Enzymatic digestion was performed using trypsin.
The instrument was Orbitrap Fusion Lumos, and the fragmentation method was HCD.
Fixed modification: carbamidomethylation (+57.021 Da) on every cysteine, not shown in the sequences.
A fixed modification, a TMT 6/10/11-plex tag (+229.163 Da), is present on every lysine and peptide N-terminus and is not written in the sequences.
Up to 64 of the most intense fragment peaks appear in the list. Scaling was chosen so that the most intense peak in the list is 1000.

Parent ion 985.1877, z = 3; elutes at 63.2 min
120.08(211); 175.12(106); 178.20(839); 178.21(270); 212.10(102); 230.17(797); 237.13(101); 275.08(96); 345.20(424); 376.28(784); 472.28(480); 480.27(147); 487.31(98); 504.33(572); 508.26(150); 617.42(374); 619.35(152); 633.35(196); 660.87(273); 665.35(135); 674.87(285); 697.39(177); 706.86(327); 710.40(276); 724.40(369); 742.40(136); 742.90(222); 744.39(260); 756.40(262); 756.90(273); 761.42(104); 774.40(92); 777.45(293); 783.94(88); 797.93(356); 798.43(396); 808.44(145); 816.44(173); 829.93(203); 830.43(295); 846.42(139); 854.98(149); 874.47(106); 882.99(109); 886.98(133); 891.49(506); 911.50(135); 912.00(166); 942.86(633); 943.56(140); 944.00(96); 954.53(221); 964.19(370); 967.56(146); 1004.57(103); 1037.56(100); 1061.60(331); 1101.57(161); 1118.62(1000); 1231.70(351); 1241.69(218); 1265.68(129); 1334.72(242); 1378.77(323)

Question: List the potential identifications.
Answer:
  DYPRPIM[+15.9949]PNM[+15.9949]VFIGGINCLQK	0.99

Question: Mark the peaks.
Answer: 120.08: imm(F) | 230.17: cleaved tag | 345.20: b1 | 376.28: y1 | 480.27: a2 | 487.31: y2-NH3 | 504.33: y2 | 508.26: b2 | 617.42: y3 | 665.35: b9++ | 744.39: b4-NH3 | 761.42: b4 | 777.45: y4 | 874.47: y5-NH3 | 891.49: y5 | 954.53: b6-NH3 | 1004.57: y6 | 1061.60: y7 | 1101.57: b7-NH3 | 1118.62: y8 | 1231.70: y9 | 1265.68: b9-CH4SO | 1378.77: y10

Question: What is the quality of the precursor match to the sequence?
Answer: Expected m/z 985.1883; deviation -0.6 ppm.

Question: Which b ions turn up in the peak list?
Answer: b1, b2, b4 and b9.

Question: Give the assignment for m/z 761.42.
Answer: m/z 761.42 is labelled b4, which refers to the first 4 residues (DYPR), charge 1+.